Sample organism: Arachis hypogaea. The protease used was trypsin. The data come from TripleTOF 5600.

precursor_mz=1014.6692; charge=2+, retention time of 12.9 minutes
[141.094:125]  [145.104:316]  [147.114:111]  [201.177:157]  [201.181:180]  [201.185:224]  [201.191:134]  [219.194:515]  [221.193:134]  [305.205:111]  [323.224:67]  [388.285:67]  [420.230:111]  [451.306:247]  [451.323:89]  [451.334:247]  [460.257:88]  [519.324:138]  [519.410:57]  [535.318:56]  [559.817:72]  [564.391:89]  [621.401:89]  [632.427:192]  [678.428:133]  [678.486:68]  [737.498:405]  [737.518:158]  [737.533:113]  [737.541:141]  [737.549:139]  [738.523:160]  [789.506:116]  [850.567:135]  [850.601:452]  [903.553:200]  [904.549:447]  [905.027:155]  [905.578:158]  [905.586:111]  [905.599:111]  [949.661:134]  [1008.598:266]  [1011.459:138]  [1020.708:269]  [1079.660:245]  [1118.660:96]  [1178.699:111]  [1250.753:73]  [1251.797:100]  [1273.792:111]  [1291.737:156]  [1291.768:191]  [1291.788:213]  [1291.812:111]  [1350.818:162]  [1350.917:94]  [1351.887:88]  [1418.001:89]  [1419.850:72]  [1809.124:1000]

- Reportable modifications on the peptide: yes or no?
  Yes. Modification(s): an iTRAQ 8-plex tag on the N-terminus, an iTRAQ 8-plex tag on K1 and an iTRAQ 8-plex tag on K12.

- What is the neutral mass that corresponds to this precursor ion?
  Applying (m/z − 1.00728) × 2 yields 2027.324 Da.

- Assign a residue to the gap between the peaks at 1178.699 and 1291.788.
  The residue mass of leucine or isoleucine (L/I) is 113.084, which matches the gap of 113.089.

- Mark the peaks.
  451.323 y1 | 737.518 b1 | 789.506 b11²⁺ | 850.601 b2 | 949.661 b3 | 1008.598 y8 | 1020.708 b4 | 1178.699 y10 | 1251.797 b7 | 1273.792 y11-H2O | 1291.788 y11

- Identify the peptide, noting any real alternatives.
  (+304.21)-K(+304.21)IVAGSSVGGLK(+304.21), probability 99%

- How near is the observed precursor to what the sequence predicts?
  The error is +18.1 ppm, given a calculated m/z of 1014.6508.